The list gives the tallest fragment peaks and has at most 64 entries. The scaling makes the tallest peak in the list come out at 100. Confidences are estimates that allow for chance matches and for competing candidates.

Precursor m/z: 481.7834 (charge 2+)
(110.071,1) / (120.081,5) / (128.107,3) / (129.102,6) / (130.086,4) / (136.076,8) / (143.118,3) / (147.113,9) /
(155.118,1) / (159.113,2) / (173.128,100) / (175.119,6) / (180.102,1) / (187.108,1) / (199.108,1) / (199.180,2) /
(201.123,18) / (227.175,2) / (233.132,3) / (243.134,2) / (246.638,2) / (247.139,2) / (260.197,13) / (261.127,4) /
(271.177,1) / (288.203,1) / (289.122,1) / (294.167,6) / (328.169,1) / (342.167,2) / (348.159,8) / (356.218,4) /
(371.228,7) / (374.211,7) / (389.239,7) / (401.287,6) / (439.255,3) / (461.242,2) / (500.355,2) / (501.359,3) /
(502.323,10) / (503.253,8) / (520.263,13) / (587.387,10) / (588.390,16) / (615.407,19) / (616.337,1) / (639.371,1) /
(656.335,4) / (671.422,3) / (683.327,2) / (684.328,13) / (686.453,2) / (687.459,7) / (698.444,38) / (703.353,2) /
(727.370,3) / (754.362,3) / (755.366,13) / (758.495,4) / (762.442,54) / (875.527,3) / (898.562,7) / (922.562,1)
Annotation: a2 at 173.128, y6 at 762.442, y6-64 at 698.444, y5 at 615.407, b2 at 201.123, y2 at 260.197, y4 at 502.323, y1 at 147.113, b3 at 348.159, internal M[Oxidation]LLE at 503.253, y3 at 389.239, y3-18 at 371.228, internal IM[Oxidation]L at 374.211, y1-18 at 129.102, internal IM[Oxidation] at 261.127, internal LLE at 356.218, y1-17 at 130.086, internal IM[Oxidation]-28 at 233.132, y7 at 875.527, internal LE at 243.134, b4 at 461.242, internal LL-28 at 199.180, internal LL at 227.175, b6-64 at 639.371
Call: SIM[Oxidation]LLELK - 75%; or SIM[Oxidation]LIELK - 25%
The I/L forms fit the peaks equally well.
Measured neutral mass: 961.552 Da

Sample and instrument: The biological source of the sample is Nicotiana benthamiana. Experimental condition: material: leaf nuclear fractions and isolated Cajal bodies; extract: fluorescence-activated sorted nuclei and particles, crosslink reversed; method: label-free, Orbitrap Exploris 480, top20 HCD; pooled peak list. Digestion of the proteins employed trypsin. Note that fragments of known charge are reported as if singly charged.